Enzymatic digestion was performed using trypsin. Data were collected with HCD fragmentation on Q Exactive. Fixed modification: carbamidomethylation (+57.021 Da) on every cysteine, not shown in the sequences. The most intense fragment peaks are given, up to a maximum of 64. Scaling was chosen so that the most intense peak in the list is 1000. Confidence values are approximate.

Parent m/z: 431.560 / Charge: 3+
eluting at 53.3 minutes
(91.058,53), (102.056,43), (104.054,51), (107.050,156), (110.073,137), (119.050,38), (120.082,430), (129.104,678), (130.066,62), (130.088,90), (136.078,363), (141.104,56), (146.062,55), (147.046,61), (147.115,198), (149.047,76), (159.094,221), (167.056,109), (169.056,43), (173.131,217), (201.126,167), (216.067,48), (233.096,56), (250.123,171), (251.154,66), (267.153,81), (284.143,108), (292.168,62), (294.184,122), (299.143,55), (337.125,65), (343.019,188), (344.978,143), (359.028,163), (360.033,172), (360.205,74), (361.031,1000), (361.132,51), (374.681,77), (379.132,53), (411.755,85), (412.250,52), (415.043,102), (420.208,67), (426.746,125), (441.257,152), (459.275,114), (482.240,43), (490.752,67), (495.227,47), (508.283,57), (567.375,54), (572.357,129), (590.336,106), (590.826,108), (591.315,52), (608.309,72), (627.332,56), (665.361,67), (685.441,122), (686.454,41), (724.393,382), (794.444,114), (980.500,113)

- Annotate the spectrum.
  immonium F at 120.082; y1-H2O at 129.104; y1-NH3 at 130.088; immonium Y at 136.078; y1 at 147.115; immonium W at 159.094; a2 at 250.123; y2 at 294.184; y6 2+ at 426.746; y3 at 441.257; y7 2+ at 508.283; y4 at 627.332; y5 at 724.393

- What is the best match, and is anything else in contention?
  NYYKPWFFK (confidence 0.99)

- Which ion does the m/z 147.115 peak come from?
  The ion at m/z 147.115 is y1, corresponding to the last residue (K), charge 1+.

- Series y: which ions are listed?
  y1, y2, y3, y4, y5, y6 and y7.

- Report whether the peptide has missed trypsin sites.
  No.

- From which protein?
  Delta(24)-sterol reductase (DHCR24, Q15392), residues 298 to 306.